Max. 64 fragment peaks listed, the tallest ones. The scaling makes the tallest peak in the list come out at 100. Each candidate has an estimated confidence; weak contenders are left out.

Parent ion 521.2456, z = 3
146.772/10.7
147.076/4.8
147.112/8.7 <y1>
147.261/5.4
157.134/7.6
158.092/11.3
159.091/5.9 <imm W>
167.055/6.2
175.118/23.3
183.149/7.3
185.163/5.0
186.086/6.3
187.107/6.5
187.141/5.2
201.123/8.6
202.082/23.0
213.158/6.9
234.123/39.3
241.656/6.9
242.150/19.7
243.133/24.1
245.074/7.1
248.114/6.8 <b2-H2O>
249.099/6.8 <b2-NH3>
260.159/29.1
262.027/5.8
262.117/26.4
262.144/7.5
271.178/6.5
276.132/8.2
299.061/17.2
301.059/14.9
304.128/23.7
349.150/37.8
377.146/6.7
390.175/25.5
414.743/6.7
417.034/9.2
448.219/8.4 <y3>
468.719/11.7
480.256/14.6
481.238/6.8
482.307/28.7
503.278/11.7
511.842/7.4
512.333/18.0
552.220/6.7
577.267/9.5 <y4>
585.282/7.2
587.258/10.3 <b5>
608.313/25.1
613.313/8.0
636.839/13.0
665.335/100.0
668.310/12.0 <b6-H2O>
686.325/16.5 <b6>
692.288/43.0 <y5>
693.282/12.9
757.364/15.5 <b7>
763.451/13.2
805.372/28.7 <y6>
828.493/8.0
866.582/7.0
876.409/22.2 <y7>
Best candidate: QHFSSVALDEWDK
Match confidence: confident
Alternative assignments: none
Mods: none; Molecular formula: C70H100N18O23; Bonds covered: 7 of 12; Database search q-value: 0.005; Observed mass: 1560.715 Da; Stretches of unproven order: Q1-S5, W11-D12

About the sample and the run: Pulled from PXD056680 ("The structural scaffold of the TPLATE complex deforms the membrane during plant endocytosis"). The sample was prepared from Arabidopsis thaliana. The digesting enzyme was trypsin.